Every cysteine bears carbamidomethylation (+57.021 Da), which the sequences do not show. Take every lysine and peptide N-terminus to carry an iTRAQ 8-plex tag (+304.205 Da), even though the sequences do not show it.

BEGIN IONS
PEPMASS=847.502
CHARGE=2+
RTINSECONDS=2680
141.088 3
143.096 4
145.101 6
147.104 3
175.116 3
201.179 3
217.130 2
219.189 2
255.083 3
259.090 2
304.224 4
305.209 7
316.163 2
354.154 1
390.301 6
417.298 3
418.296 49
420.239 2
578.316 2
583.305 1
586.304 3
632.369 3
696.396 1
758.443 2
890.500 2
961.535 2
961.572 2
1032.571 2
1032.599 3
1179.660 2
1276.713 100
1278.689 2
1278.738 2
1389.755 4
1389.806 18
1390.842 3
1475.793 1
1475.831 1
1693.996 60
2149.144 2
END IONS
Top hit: LPFAAAQIGQAFR
Reliability: 0.99
Other contenders: nothing close
Modified residues: only the fixed ones | Elemental formula: C72[13C]7H124N21[15N]O19 | Matched intensity: 71% | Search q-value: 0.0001 | Measured neutral mass: 1692.989 Da | Order not shown by the fragments: A6-I8, G9-F12
Annotated peaks:
y1 175.116
y5 578.316
y8 890.500
y9 961.535
y10 1032.571
y11 1179.660
y12 1276.713
b1 418.296
a1 390.301
parent 1693.996
PFAAAQ internal 586.304

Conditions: The origin of the sample is Arachis hypogaea. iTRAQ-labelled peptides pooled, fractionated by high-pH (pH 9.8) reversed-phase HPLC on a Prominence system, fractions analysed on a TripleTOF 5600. Sample details: run type: fraction series; material: shell; extract: high-pH reversed-phase peptide fraction; itraq channels: mixed treatment conditions. The proteins underwent trypsin digestion. Run on TripleTOF 5600.